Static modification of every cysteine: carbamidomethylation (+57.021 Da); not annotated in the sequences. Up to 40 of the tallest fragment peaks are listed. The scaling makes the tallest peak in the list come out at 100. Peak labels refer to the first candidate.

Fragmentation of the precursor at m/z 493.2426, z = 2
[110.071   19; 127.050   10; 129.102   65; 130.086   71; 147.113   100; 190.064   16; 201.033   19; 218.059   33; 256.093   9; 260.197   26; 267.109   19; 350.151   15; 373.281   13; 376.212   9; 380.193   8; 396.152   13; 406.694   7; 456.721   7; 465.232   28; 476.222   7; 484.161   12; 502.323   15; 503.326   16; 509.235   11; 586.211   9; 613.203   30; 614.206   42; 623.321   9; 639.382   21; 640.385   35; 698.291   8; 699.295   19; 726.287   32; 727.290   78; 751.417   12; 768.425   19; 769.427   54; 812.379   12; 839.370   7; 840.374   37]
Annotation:
* 110.071 = Imm-H
* 129.102 = y1-H2O
* 130.086 = y1-NH3
* 147.113 = y1
* 190.064 = a2
* 218.059 = b2
* 260.197 = y2
* 267.109 = internal-EH
* 373.281 = y3
* 380.193 = internal-HEL
* 396.152 = internal-EHE
* 484.161 = b4
* 502.323 = y4
* 509.235 = internal-EHEL
* 613.203 = b5
* 639.382 = y5
* 698.291 = a6
* 726.287 = b6
* 768.425 = y6
* 839.370 = b7
Proposed sequence: GCEHELLK (0.99)
Modified residues: only the fixed ones; Calculated monoisotopic mass: 984.4699 Da; Error: +0.8 ppm; Peptide ends: one end was not made by the enzyme; Order taken from the database: G1-C2

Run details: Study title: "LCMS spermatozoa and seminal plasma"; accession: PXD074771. The sample was sourced from Equus caballus. Experimental condition: material: seminal plasma. Protease used: trypsin. Fragment spectra were generated by HCD and measured on Q Exactive HF.